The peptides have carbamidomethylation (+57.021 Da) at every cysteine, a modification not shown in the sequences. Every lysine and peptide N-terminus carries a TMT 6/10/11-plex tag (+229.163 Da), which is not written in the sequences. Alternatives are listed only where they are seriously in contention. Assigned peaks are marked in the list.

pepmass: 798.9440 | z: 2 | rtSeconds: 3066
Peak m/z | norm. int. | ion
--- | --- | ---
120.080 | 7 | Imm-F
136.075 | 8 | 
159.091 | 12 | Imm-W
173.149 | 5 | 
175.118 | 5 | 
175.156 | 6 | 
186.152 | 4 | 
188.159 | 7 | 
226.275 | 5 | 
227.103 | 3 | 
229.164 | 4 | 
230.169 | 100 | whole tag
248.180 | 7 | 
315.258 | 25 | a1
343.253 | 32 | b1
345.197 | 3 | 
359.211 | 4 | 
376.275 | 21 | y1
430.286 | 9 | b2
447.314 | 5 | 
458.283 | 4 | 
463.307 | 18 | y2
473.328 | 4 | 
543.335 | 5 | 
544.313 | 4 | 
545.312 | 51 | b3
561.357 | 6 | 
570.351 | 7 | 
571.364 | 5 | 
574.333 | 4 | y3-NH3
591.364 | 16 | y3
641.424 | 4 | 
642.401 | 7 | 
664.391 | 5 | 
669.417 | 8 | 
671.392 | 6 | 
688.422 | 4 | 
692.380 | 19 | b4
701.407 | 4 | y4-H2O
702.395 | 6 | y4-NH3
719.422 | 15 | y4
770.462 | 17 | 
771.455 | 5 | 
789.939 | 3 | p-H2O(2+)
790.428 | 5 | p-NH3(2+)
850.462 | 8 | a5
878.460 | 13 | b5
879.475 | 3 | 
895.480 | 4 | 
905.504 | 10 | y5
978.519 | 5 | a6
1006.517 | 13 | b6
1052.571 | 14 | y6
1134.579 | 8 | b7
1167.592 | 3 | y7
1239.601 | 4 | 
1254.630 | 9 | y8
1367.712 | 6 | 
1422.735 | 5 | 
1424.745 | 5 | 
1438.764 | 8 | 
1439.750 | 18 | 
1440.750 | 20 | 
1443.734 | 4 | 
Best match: LSDFWQQSK
Match probability: 0.99
Modified residues: only the fixed ones | Formula: C68[13C]8H115N15[15N]2O20 | Precursor mass error: +1.3 ppm | Cleavages seen: 8 of 8 | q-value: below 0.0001 | Source protein: Ubiquitin-associated and SH3 domain-containing protein B (UBASH3B, Q8TF42)

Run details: Sample: Homo sapiens. Experimental condition: strain: SaOS-2; material: osteosarcoma cells; tmt mix: MST4 overexpression and empty vector control, three replicates each. The proteins were cleaved with trypsin. The fragmentation method was HCD, and the measurements were made on Orbitrap Fusion.